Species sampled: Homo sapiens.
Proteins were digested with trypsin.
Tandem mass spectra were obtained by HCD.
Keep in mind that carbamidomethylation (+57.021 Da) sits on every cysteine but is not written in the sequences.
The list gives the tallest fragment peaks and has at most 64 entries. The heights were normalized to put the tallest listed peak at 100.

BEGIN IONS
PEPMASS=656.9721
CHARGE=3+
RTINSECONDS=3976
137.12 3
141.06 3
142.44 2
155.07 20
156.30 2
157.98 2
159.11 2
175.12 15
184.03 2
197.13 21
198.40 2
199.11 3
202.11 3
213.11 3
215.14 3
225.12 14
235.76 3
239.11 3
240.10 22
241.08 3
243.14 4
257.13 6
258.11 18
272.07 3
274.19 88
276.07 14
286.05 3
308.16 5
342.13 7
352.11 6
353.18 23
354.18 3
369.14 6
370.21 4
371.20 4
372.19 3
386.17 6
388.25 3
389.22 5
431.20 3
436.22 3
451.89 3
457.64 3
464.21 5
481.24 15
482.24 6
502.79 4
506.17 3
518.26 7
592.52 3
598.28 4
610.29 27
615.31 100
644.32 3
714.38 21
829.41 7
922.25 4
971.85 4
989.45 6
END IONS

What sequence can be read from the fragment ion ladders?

The neutral mass of the precursor (m/z 656.9721, 3+) is 1967.894 Da.

Reading the y ions from the C-terminus, with water plus a proton (19.018) as the start:
y1 175.12: +156.10 = R
y2 274.19: +99.07 = V
y3 389.22: +115.03 = D
y4 518.26: +129.04 = E
y5 615.31: +97.05 = P
y6 714.38: +99.07 = V
y7 829.41: +115.03 = D
y8 989.45: +160.04 = C(+57.02)
The whole peptide (MH+) lies 979.45 above the last y ion, matching a gap, left open

Reading from the N-terminal end, the b series starts at a proton (1.007):
b? 225.12: +224.11 = a gap, left open
b? 353.18: +128.06 = Q
b? 481.24: +128.06 = Q
b? 610.29: +129.05 = E

The complement of y 989.45 lies 370.17 from b 610.29: a gap, left open

What the steps support is <224.11>QQE<370.17>CDVPEDVR; they leave the rest open.

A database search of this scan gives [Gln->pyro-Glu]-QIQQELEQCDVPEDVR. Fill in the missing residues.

[Gln->pyro-Glu]-QI accounts for the 224.11 gap (calc. 224.116).
LEQ accounts for the 370.17 gap (calc. 370.185).
Its calculated mass is 1967.889 Da, and the precursor gives 1967.894.

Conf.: 0.99
Interpreted peaks: 175.12 is y1, 197.13 is a2, 215.14 is internal-EL-CO, 225.12 is b2, 240.10 is internal-QE-H2O, 243.14 is internal-EL, 257.13 is internal-QQ, 258.11 is internal-QE, 274.19 is y2, 276.07 is internal-CD, 308.16 is y5 2+, 342.13 is internal-PED, 353.18 is b3, 370.21 is internal-IQQ, 371.20 is internal-QEL, 372.19 is y3-NH3, 386.17 is internal-QQE, 389.22 is y3, 464.21 is b4-NH3, 481.24 is b4, 518.26 is y4, 598.28 is y5-NH3, 610.29 is b5, 615.31 is y5, 714.38 is y6, 829.41 is y7, 989.45 is y8